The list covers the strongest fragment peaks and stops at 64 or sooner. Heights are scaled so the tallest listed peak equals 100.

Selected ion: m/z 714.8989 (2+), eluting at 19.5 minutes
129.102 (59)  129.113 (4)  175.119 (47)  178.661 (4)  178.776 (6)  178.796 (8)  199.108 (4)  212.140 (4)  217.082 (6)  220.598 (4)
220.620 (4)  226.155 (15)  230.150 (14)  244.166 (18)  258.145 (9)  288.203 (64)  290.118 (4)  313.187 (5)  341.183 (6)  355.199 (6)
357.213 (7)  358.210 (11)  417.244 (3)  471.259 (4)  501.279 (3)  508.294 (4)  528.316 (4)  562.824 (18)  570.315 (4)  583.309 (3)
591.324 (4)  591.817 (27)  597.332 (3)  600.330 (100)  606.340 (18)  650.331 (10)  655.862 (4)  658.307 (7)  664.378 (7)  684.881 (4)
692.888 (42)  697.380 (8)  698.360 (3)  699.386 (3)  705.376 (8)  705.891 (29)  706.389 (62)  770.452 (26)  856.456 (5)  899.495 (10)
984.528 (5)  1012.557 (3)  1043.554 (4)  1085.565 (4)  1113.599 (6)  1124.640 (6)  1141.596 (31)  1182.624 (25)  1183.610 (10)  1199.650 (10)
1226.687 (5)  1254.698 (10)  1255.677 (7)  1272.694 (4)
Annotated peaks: 175.119 (y1), 288.203 (y2), 417.244 (y3), 501.279 (y8 2+), 1199.650 (y10), 600.330 (y10 2+), 664.378 (y11 2+), 230.150 (b2), 856.456 (b8), 1012.557 (b9), 1141.596 (b10), 984.528 (y8-NH3), 1085.565 (y9-NH3), 1182.624 (y10-NH3), 591.324 (y10-H2O 2+), 591.817 (y10-NH3 2+), 655.862 (y11-NH3 2+), 212.140 (b2-H2O), 1113.599 (a10), 705.891 (p-H2O 2+), 706.389 (p-NH3 2+), 199.108 (internal PT), 226.155 (internal KP), 129.113 (immonium R)
ID: TKPTQNSVRELR - 99%
Formula: C59H105N21O20 | Mass error: -0.9 ppm | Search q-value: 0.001 | Source protein: CTP synthase 1 (CTPS1, P17812) | Protein positions: 194-205 | Species: Homo sapiens | Neutral mass: 1427.783 Da
Another precursor seems to contribute: SESPKEPEQLRK (2+), giving 217.082 (b2), 658.307 (b6), 770.452 (y6), 899.495 (y7), 1124.640 (y9)

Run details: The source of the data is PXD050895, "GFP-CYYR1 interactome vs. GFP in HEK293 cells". Organism: Homo sapiens. Conditions of this sample: strain: HEK293; material: cell lysate; extract: GFP-Trap affinity pull-down. enzyme=trypsin. The mass spectrometer used was Q Exactive HF-X, with HCD as the fragmentation method.